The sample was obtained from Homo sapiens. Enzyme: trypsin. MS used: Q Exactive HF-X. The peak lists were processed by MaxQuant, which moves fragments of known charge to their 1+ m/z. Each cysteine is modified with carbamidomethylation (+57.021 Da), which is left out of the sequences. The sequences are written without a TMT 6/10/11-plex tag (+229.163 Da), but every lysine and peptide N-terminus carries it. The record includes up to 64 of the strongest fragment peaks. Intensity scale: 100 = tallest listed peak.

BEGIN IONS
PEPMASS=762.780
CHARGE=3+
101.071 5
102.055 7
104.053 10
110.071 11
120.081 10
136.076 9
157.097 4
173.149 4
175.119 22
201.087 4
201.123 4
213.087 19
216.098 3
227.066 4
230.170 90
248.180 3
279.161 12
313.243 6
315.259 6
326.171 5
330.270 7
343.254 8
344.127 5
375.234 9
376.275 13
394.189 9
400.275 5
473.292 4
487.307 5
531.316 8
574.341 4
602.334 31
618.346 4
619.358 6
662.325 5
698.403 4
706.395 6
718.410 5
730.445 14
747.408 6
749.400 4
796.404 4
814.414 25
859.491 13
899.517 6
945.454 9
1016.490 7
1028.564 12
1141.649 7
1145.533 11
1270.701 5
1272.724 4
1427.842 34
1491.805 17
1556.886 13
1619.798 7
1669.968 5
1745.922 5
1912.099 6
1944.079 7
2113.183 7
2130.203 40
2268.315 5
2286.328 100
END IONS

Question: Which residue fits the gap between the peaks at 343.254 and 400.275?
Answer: The match is glycine (G): gap 57.021, residue mass 57.021.

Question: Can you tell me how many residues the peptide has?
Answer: Its length is 16 residues.

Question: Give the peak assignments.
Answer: 175.12 (y1 +R); 375.23 (y3 +TV); 730.45 (y6 +LLE); 1427.84 (y10); 1944.08 (y15); 343.25 (b1 +L); 400.28 (b2 +G); 531.32 (b3 +M); 618.35 (b4 +S); 859.49 (b6 +QI); 1556.89 (b10); 1669.97 (b11 +L); 1912.10 (b13 +LE); 315.26 (a1); 2286.33 (precursor); 698.40 (internal PQKD); 101.07 (immonium Q); 102.06 (immonium E); 104.05 (immonium M); 230.17 (intact tag)

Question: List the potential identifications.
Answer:
1) LGMSQIPQKDLLETVR, 99%